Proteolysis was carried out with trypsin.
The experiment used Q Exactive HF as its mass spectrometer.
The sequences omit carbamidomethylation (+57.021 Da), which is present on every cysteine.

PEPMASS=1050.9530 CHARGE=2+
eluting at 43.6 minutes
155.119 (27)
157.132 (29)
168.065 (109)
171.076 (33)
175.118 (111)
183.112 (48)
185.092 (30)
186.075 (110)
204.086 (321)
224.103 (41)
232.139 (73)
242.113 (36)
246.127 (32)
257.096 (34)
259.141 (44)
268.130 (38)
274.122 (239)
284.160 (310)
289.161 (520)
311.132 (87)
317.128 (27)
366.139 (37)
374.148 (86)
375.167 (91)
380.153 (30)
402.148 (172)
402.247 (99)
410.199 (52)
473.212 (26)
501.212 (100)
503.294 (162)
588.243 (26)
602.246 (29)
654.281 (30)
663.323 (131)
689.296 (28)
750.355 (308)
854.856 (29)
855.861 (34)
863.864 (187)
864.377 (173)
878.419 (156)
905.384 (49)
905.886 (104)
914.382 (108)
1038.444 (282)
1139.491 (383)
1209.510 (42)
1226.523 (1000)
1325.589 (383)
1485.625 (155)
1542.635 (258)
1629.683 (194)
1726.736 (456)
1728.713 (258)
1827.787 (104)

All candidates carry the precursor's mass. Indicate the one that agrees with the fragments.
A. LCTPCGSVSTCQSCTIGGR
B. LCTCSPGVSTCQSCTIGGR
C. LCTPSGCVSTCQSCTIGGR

C, sequence LCTPSGCVSTCQSCTIGGR. Per candidate, the matched b and y ions number 19 for A, 18 for B and 21 for C.

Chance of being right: 0.99
Peak annotations: 175.118 y1, 232.139 y2, 289.161 y3, 402.247 y4, 503.294 y5, 663.323 y6, 750.355 y7, 878.419 y8, 1038.444 y9, 1139.491 y10, 1226.523 y11, 1325.589 y12, 1485.625 y13, 1542.635 y14, 1629.683 y15, 1726.736 y16, 863.864 y16^2+, 1827.787 y17, 914.382 y17^2+, 274.122 b2, 375.167 b3, 1209.510 y11-NH3, 854.856 y16-H2O^2+, 905.384 y17-H2O^2+, 905.886 y17-NH3^2+, 246.127 a2, 185.092 int PS, 224.103 int PSG-H2O, 242.113 int PSG, 317.128 int GCV, 501.212 int PSGCV, 588.243 int PSGCVS